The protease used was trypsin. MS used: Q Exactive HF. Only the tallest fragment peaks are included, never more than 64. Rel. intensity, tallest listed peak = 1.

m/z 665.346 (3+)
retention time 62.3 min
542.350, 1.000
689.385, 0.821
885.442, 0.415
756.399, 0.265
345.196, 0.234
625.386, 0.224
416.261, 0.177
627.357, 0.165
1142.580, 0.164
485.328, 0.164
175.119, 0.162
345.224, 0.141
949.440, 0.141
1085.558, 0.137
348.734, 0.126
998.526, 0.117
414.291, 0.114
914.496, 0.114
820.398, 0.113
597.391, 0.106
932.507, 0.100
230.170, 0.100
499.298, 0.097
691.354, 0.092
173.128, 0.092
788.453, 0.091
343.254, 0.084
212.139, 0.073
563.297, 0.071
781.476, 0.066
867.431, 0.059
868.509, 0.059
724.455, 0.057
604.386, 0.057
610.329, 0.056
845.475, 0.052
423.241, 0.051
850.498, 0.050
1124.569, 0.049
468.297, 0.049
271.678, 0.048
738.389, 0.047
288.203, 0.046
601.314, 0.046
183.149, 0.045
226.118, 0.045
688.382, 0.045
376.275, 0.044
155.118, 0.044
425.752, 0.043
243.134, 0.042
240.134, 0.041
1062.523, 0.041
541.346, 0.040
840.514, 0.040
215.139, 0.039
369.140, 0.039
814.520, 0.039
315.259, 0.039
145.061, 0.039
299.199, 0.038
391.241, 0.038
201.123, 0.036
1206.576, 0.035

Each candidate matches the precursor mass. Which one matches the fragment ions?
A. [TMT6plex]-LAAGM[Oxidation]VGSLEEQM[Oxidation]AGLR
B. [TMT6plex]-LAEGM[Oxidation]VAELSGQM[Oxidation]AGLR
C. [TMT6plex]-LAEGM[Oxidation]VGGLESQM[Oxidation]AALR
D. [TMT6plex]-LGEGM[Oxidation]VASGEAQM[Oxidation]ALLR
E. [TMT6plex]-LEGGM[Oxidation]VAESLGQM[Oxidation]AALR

[TMT6plex]-LAAGM[Oxidation]VGSLEEQM[Oxidation]AGLR, choice A. Tally of matched b and y ions: 18 for A, 8 for B, 4 for C, 3 for D and 3 for E.

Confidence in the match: confident
Fragment ions:
175.119	y1
288.203	y2
345.224	y3
416.261	y4
563.297	y5
691.354	y6
820.398	y7
949.440	y8
1062.523	y9
1206.576	y11
343.254	b1
414.291	b2
485.328	b3
542.350	b4
689.385	b5
788.453	b6
845.475	b7
932.507	b8
499.298	y5-CH4SO
627.357	y6-CH4SO
756.399	y7-CH4SO
885.442	y8-CH4SO
998.526	y9-CH4SO
1085.558	y10-CH4SO
1142.580	y11-CH4SO
625.386	b5-CH4SO
724.455	b6-CH4SO
781.476	b7-CH4SO
868.509	b8-CH4SO
914.496	b8-H2O
315.259	a1
145.061	internal GS
173.128	internal SL-CO
201.123	internal SL
215.139	internal LE-CO
243.134	internal LE
230.170	cleaved tag